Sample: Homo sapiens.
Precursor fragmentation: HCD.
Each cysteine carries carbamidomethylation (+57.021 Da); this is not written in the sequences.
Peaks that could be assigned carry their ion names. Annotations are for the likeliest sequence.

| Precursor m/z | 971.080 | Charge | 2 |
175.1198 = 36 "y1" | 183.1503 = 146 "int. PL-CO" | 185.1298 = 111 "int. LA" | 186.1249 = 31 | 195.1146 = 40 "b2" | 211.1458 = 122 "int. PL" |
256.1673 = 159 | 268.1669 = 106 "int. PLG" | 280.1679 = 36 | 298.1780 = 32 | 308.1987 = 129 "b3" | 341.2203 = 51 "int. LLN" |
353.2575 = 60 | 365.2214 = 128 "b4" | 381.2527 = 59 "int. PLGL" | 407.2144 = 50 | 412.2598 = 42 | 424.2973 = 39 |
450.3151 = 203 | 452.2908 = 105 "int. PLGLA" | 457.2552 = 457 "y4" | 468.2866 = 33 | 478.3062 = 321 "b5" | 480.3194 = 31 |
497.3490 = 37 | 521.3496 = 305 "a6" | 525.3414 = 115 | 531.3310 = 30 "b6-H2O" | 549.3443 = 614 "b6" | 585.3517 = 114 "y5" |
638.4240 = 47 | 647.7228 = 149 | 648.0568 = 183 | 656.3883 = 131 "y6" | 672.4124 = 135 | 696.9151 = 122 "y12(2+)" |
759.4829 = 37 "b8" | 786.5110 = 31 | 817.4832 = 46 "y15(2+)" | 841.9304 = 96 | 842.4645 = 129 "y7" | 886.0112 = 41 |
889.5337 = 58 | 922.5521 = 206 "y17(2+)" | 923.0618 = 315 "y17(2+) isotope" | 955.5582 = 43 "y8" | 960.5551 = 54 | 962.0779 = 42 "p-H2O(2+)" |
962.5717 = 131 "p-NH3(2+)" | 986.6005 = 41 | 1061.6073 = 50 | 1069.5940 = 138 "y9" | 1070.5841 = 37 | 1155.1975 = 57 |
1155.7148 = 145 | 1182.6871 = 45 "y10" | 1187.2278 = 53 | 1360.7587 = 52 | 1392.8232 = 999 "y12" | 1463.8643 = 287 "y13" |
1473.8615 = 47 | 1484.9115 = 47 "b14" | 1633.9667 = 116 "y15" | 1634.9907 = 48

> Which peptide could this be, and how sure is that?
1) PPLGLAPLLNLWAKPQGR (very strong, 99%)

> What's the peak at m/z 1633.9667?
The peak at m/z 1633.9667 belongs to y15, i.e. the last 15 residues (GLAPLLNLWAKPQGR), charge 1+.

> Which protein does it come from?
Sex hormone-binding globulin (SHBG, P04278), residues 329 to 346.